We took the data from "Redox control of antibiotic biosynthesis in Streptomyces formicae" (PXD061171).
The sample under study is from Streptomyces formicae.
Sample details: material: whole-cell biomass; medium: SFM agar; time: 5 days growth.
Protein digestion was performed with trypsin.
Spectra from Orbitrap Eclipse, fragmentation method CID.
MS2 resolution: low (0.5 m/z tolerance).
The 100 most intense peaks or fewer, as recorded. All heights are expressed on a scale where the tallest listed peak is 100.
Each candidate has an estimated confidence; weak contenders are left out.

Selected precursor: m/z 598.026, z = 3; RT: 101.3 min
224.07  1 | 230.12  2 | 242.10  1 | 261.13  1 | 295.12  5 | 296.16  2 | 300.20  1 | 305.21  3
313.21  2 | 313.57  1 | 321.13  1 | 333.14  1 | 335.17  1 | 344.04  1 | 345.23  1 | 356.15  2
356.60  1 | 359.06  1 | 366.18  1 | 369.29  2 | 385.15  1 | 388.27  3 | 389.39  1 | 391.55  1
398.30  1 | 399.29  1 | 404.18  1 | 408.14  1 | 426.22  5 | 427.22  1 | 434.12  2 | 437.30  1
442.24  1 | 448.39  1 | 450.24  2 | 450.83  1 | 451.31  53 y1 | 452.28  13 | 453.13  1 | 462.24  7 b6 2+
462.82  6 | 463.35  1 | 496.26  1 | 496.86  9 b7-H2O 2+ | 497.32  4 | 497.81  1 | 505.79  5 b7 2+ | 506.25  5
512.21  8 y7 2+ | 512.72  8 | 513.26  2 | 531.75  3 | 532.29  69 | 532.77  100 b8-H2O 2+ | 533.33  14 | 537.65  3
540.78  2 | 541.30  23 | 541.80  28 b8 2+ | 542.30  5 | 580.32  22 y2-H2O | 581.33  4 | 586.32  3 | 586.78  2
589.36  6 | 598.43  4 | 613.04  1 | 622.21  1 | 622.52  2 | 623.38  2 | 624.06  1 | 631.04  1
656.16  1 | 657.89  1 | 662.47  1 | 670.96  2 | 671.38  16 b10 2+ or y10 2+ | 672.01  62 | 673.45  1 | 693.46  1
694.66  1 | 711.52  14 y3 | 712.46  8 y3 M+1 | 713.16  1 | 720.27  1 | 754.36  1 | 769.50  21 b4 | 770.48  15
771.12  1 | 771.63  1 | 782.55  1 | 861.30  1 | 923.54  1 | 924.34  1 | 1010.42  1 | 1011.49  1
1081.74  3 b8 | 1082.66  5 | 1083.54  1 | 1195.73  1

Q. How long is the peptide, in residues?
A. Its length is 11 residues.

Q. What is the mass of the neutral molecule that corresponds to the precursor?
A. Evaluating 3 × (m/z − 1.00728) gives 1791.056 Da.

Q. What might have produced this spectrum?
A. (tmtpro)-FAVFPGSALFK(tmtpro)
Conf.: 99%
Other contenders: none found

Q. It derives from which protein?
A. RNA helicase (KY5_3880, A0A291QBF1), residues 670 to 680; number of other genes with the same peptide: 1.

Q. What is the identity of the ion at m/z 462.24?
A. m/z 462.24 is labelled b6 2+, which refers to the first 6 residues (FAVFPG), charge 2+.

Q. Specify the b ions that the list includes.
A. b4, b6, b7 and b8.

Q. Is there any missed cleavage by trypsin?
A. It has none.